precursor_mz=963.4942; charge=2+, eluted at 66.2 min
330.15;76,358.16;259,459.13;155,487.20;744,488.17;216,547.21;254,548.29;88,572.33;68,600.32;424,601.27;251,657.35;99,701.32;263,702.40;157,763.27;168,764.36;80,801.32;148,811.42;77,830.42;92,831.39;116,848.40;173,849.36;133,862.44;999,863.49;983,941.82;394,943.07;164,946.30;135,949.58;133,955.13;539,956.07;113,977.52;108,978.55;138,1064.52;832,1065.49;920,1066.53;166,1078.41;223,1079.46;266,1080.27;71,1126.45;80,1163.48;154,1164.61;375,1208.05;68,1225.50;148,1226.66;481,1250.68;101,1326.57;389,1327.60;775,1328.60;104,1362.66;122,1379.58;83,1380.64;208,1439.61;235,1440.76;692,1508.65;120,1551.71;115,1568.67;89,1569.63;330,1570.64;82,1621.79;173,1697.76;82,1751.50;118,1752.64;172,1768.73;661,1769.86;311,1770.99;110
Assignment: [+229.1629]-QEITFTDVSEQLMR (0.99)
Modified residues: a TMT 6/10/11-plex tag on the N-terminus
Theoretical neutral mass: 1924.9767 Da
Precursor error: -1.5 ppm
Explained intensity: 43%
Bonds covered: 10 of 13
Source protein: Zinc finger protein 148 (ZNF148, Q9UQR1)
Peak assignments: 547.21 y4+, 763.27 y6+, 862.44 y7+, 977.52 y8+, 1078.41 y9+, 1225.50 y10+, 1326.57 y11+, 1439.61 y12+, 1568.67 y13+, 358.16 b1+, 487.20 b2+, 600.32 b3+, 701.32 b4+, 848.40 b5+, 949.58 b6+, 1064.52 b7+, 1163.48 b8+, 1250.68 b9+, 1379.58 b10+, 1551.71 y13-NH3+, 830.42 b5-H2O+, 831.39 b5-NH3+, 1362.66 b10-NH3+, 330.15 a1+, 459.13 a2+, 572.33 a3+, 488.17 b2+ isotope, 548.29 y4+ isotope, 702.40 b4+ isotope, 764.36 y6+ isotope

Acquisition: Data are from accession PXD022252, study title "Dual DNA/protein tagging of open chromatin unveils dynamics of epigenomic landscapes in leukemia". The material is from Homo sapiens. Recorded for this sample: material: nuclear lysate; extract: streptavidin enrichment of biotin-tagged chromatin proteins. The peptides come from proteins digested with trypsin. Which instrument and fragmentation? LTQ Orbitrap and CID. Fragment tolerance: 0.5 m/z.